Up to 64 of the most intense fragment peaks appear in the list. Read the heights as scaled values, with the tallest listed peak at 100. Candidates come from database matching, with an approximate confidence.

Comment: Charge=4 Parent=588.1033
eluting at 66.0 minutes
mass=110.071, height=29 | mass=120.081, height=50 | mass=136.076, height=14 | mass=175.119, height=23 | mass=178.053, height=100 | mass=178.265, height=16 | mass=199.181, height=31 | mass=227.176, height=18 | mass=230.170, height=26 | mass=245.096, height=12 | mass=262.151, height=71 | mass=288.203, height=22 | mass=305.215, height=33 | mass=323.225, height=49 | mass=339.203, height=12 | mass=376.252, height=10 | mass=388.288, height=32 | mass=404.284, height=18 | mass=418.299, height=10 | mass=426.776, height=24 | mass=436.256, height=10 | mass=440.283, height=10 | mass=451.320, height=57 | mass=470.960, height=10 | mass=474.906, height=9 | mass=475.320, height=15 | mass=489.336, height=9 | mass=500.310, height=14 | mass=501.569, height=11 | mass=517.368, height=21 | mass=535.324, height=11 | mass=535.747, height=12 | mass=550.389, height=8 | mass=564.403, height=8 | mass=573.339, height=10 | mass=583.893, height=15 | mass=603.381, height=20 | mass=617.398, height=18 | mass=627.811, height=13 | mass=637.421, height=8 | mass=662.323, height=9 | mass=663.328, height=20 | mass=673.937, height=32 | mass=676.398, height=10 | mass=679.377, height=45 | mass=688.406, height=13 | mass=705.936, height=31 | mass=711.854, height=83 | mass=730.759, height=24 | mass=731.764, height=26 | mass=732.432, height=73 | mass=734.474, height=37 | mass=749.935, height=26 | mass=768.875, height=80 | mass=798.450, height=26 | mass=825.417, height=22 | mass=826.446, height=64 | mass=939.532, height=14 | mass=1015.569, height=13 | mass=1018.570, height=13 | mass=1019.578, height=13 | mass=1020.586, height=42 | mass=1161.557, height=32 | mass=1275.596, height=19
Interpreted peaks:
y1 +K[+304.2071] 451.320
y2 +V 550.389
y3 +S 637.421
y4 +P 734.474
y5^2 +K[+304.2071] 583.893
y7^2 +PM[+15.9949] 705.936
y7^3 470.960
b1 +[+304.2071]-M 436.256
b2 +V 535.324
b4 +SG 679.377
b5 +F 826.446
b6 +I 939.532
y7-CH4SO^2 673.937
b7-H2O 1018.570
a5 798.450
internal-K[+304.2071]PS 617.398
imm(F) 120.081
cleaved tag 305.215
b7-H2O 13C 1019.578
Peptide candidates: {"[+304.2071]-MVSGFIPM[+15.9949]K[+304.2071]PSVK[+304.2071]": 0.99}
Chemical formula: C89[13C]21H184N18[15N]6O26S2; Mass error: +2.5 ppm; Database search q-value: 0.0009; From protein: Pregnancy zone protein (Pzp, Q61838); Measured neutral mass: 2348.384 Da

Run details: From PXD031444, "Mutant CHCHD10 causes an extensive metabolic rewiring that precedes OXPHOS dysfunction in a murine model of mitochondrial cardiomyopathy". Taxonomy: Mus musculus. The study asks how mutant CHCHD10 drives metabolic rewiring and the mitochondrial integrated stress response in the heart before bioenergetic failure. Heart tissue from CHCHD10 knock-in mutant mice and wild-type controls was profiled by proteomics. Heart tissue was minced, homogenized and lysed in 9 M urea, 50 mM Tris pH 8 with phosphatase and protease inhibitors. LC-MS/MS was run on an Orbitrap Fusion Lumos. Sample conditions: material: heart. Peptides were generated by digestion with trypsin. Fragmentation by HCD; spectra measured on Orbitrap Fusion Lumos.